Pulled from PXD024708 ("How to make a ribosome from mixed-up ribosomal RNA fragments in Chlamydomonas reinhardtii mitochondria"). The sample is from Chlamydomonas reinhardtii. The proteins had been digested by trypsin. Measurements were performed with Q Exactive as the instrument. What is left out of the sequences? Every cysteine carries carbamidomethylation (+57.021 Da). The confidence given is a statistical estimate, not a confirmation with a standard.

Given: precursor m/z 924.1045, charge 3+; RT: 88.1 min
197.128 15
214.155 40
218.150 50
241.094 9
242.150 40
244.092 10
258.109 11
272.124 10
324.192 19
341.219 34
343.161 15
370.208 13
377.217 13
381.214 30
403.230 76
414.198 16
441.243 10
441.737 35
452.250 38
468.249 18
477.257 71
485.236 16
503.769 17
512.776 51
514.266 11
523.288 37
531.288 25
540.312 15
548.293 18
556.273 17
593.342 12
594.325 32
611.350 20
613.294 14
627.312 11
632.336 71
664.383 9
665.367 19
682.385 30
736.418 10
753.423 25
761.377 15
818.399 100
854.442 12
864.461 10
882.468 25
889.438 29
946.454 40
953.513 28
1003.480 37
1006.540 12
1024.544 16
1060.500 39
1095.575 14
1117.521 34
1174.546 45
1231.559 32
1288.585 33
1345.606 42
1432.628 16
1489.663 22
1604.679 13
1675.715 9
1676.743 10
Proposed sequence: QLVGAAAAAEAAAADGSGGGGGGGGAGETQGQAK, 0.99
Modified residues: none; Mass error: +0.1 ppm; Explained intensity: 77%; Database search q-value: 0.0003; Protein: CL1 (CHLRE_06g278090v5, A0A2K3DNS9); Residues: 365-398; Measured neutral mass: 2769.292 Da; Order not fixed by the main ion series: Q1-L2, G4-A6, G31-Q32, A33-K34
Assignments:
197.128 15 ?
214.155 40 a(2)
218.150 50 y(2)
241.094 9 ?
242.150 40 b(2)
244.092 10 ADG internal
258.109 11 AAD internal
272.124 10 AAE internal
324.192 19 b(3)-NH3
341.219 34 b(3)
343.161 15 AAAE internal
370.208 13 ?
377.217 13 ?
381.214 30 b(4)-NH3
403.230 76 y(4)
414.198 16 ?
441.243 10 ?
441.737 35 ?
452.250 38 b(5)-NH3
468.249 18 ?
477.257 71 ?
485.236 16 ?
503.769 17 ?
512.776 51 ?
514.266 11 y(5)-NH3
523.288 37 b(6)-NH3
531.288 25 y(5)
540.312 15 b(6)
548.293 18 ?
556.273 17 ?
593.342 12 b(7)-H2O
594.325 32 b(7)-NH3
611.350 20 b(7)
613.294 14 ?
627.312 11 ?
632.336 71 y(6)
664.383 9 b(8)-H2O
665.367 19 b(8)-NH3
682.385 30 b(8)
736.418 10 ?
753.423 25 b(9)
761.377 15 y(7)
818.399 100 y(8)
854.442 12 ?
864.461 10 b(10)-H2O
882.468 25 b(10)
889.438 29 y(9)
946.454 40 y(10)
953.513 28 b(11)
1003.480 37 y(11)
1006.540 12 b(12)-H2O
1024.544 16 b(12)
1060.500 39 y(12)
1095.575 14 b(13)
1117.521 34 y(13)
1174.546 45 y(14)
1231.559 32 y(15)
1288.585 33 y(16)
1345.606 42 y(17)
1432.628 16 y(18)
1489.663 22 y(19)
1604.679 13 y(20)
1675.715 9 y(21)
1676.743 10 ?